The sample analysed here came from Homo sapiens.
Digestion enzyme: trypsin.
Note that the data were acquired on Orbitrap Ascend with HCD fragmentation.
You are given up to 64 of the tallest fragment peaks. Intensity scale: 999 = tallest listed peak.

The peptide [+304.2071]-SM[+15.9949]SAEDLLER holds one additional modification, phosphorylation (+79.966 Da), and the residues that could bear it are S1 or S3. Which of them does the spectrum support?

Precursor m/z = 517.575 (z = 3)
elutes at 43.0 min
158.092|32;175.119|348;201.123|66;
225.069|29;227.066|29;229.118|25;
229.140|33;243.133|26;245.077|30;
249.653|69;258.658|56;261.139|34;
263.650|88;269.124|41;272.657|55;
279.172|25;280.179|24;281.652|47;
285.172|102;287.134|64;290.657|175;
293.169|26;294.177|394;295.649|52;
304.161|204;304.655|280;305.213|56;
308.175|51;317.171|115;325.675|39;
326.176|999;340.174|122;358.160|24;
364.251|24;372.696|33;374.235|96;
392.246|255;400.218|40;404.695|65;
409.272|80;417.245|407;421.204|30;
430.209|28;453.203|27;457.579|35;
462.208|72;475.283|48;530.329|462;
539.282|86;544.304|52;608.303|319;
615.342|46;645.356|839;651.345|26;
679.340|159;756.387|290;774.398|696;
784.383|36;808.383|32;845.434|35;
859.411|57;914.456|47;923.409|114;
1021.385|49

The modification resides on S3; written in full, [+304.2071]-SM[+15.9949]S[+79.9663]AEDLLER. The site that agrees with b(1) at 392.246 and b(2) at 539.282 is S3 and not S1.

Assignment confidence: probable, 95%
Ions assigned: [(158.092, "y(1)-NH3"), (175.119, "y(1)"), (201.123, "int DL-CO"), (227.066, "int ED-H2O"), (229.118, "int DL"), (243.133, "int LE"), (245.077, "int ED"), (287.134, "y(2)-NH3"), (304.161, "y(2)"), (305.213, "tag ion"), (358.160, "int EDL"), (364.251, "a(1)"), (392.246, "b(1)"), (400.218, "y(3)-NH3"), (417.245, "y(3)"), (475.283, "b(2)-CH4SO"), (530.329, "y(4)"), (539.282, "b(2)"), (608.303, "b(3)-H3PO4"), (645.356, "y(5)"), (679.340, "b(4)-H3PO4"), (756.387, "y(6)-H2O"), (774.398, "y(6)"), (808.383, "b(5)-H3PO4"), (845.434, "y(7)"), (914.456, "y(8)-H3PO4"), (923.409, "b(6)-H3PO4"), (1021.385, "b(6)")]